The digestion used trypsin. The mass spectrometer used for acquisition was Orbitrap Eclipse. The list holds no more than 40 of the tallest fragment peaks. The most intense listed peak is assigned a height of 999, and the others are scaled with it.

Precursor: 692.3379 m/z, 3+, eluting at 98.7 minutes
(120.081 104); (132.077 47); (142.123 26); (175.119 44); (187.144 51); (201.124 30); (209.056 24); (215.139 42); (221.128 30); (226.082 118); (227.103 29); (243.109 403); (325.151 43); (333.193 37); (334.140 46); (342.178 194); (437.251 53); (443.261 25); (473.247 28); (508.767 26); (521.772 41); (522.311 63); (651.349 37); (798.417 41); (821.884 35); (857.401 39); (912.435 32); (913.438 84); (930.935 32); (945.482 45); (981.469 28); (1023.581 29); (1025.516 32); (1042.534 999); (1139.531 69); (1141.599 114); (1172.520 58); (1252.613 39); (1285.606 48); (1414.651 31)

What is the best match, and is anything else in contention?
LTFADIELDEETHEVWK
P(correct): 99%

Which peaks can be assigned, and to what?
120.081 imm(F), 187.144 a_2, 215.139 b_2, 333.193 y_2, 821.884 y_13 2+, 857.401 y_14 2+, 930.935 y_15 2+, 981.469 y_16 2+, 1172.520 y_9, 1285.606 y_10, 1414.651 y_11
Probably co-isolated: NQVPFFVDYVR [z=2] - 175.119 y_1, 243.109 b_2, 342.178 b_3, 437.251 y_3, 651.349 y_5, 798.417 y_6, 945.482 y_7, 1042.534 y_8, 1141.599 y_9